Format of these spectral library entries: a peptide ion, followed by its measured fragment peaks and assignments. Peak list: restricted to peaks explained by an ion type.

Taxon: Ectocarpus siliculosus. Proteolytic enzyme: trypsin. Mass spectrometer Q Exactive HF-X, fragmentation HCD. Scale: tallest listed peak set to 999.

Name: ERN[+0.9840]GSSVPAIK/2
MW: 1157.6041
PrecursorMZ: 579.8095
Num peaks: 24
84.045 80 immonium E-H2O
84.081 351 immonium K-NH3
86.097 860 immonium L/I
101.108 57 immonium K
102.055 195 a1
112.087 59 immonium R-NH3
129.103 936 y1-H2O
130.086 425 y1-NH3
147.113 999 y1
260.196 218 y2
282.183 123 int. PAI
286.151 163 b2
401.178 367 b3
414.694 143 b8++
428.285 500 y4
450.218 91 b9++
570.803 415 precursor-H2O++
632.271 89 b6
703.332 174 a7
731.330 535 b7
758.449 188 y8
899.422 526 b9
984.507 165 a10
1012.506 222 b10
Estimated confidence: 98%

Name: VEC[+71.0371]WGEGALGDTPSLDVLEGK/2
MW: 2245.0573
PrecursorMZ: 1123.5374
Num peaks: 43
159.091 128 immonium W
186.124 54 y2-H2O
201.122 79 a2
204.134 313 y2
229.117 158 b2
304.095 76 int. EC[+71.0371]
315.165 138 y3-H2O
333.177 191 y3
375.169 64 a3
385.149 69 b3-H2O
403.164 549 b3
413.203 94 int. PSLD
418.152 118 int. C[+71.0371]WG
430.172 45 int. WGEG
446.260 371 y4
512.274 62 int. PSLDV
545.328 227 y5
547.194 150 int. EC[+71.0371]WG
625.355 52 int. PSLDVL
646.258 65 b5
660.358 248 y6
747.316 51 a6
773.440 63 y7
775.309 90 b6
860.477 63 y8
885.350 76 b8-H2O
903.359 157 b8
922.453 50 y18++
957.524 708 y9
1009.479 58 y19++
1016.440 101 b9
1058.571 419 y10
1115.030 52 precursor-NH3++
1173.600 173 y11
1212.600 80 y12-H2O
1230.618 999 y12
1289.545 45 b12
1343.705 507 y13
1414.741 160 y14
1471.763 478 y15
1600.807 146 y16
1657.825 384 y17
1843.918 82 y18
Estimated confidence: 90%